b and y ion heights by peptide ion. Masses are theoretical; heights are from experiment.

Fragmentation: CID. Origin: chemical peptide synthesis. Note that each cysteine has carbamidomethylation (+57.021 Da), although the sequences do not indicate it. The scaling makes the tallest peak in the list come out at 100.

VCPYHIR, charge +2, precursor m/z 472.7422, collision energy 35
mz[175.119]=1 y1,
mz[260.106]=30 b2,
mz[288.203]=1 y2,
mz[294.666]=1 y4^2,
mz[329.144]=1 b5^2,
mz[343.193]=10 y5^2,
mz[357.159]=1 b3,
mz[423.208]=10 y6^2,
mz[425.262]=2 y3,
mz[520.222]=1 b4,
mz[588.325]=1 y4,
mz[657.281]=1 b5,
mz[685.378]=100 y5,
mz[770.365]=1 b6,
mz[845.409]=1 y6

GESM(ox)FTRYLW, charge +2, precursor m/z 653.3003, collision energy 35
mz[187.071]=1 b2,
mz[205.097]=20 y1,
mz[274.103]=1 b3,
mz[318.181]=12 y2,
mz[413.182]=1 b7^2,
mz[421.139]=2 b4,
mz[443.235]=1 y6^2,
mz[481.245]=13 y3,
mz[494.713]=13 b8^2,
mz[551.255]=87 b9^2,
mz[560.268]=15 y8^2,
mz[568.207]=3 b5,
mz[624.790]=7 y9^2,
mz[637.346]=9 y4,
mz[669.255]=2 b6,
mz[738.393]=6 y5,
mz[825.356]=23 b7,
mz[885.462]=5 y6,
mz[988.419]=24 b8,
mz[1032.497]=2 y7,
mz[1101.503]=100 b9,
mz[1119.529]=3 y8

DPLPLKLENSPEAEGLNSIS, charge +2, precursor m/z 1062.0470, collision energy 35
mz[306.166]=1 y3,
mz[326.171]=3 b3,
mz[420.209]=1 y4,
mz[423.224]=2 b4,
mz[533.293]=2 y5,
mz[536.308]=4 b5,
mz[554.306]=2 b10^2,
mz[590.314]=5 y6,
mz[664.403]=5 b6,
mz[667.354]=3 b12^2,
mz[719.357]=6 y7,
mz[767.393]=4 b14^2,
mz[777.487]=9 b7,
mz[790.394]=12 y8,
mz[794.397]=3 y15^2,
mz[795.904]=4 b15^2,
mz[850.939]=2 y16^2,
mz[852.446]=13 b16^2,
mz[899.465]=58 y17^2,
mz[906.529]=20 b8,
mz[909.468]=22 b17^2,
mz[919.437]=5 y9,
mz[952.984]=35 b18^2,
mz[1004.534]=22 y19^2,
mz[1009.526]=100 b19^2,
mz[1016.490]=51 y10,
mz[1020.572]=34 b9,
mz[1103.521]=16 y11,
mz[1107.604]=45 b10,
mz[1204.657]=5 b11,
mz[1217.564]=13 y12,
mz[1333.700]=21 b12,
mz[1346.607]=7 y13,
mz[1404.737]=23 b13,
mz[1459.691]=7 y14,
mz[1533.780]=36 b14,
mz[1587.786]=6 y15,
mz[1590.801]=5 b15,
mz[1700.870]=1 y16,
mz[1703.885]=16 b16,
mz[1797.923]=10 y17,
mz[1817.928]=2 b17,
mz[1904.960]=1 b18

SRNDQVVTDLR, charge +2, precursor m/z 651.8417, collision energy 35
mz[244.140]=2 b2,
mz[288.203]=58 y2,
mz[301.138]=1 b5^2,
mz[302.177]=1 y5^2,
mz[350.672]=1 b6^2,
mz[358.183]=1 b3,
mz[400.206]=1 b7^2,
mz[403.230]=1 y3,
mz[450.730]=1 b8^2,
mz[473.210]=16 b4,
mz[473.254]=16 y8^2,
mz[504.278]=2 y4,
mz[530.275]=1 y9^2,
mz[564.786]=1 b10^2,
mz[601.269]=1 b5,
mz[603.346]=3 y5,
mz[608.326]=1 y10^2,
mz[700.337]=2 b6,
mz[702.414]=2 y6,
mz[799.406]=3 b7,
mz[830.473]=12 y7,
mz[900.453]=1 b8,
mz[945.500]=1 y8,
mz[1015.480]=100 b9,
mz[1059.543]=3 y9,
mz[1128.564]=2 b10

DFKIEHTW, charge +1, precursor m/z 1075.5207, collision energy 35
mz[306.145]=1 y2,
mz[391.198]=1 b3,
mz[443.204]=12 y3,
mz[504.282]=4 b4,
mz[572.246]=9 y4,
mz[633.324]=11 b5,
mz[685.330]=11 y5,
mz[770.383]=72 b6,
mz[813.425]=11 y6,
mz[871.431]=100 b7,
mz[960.494]=44 y7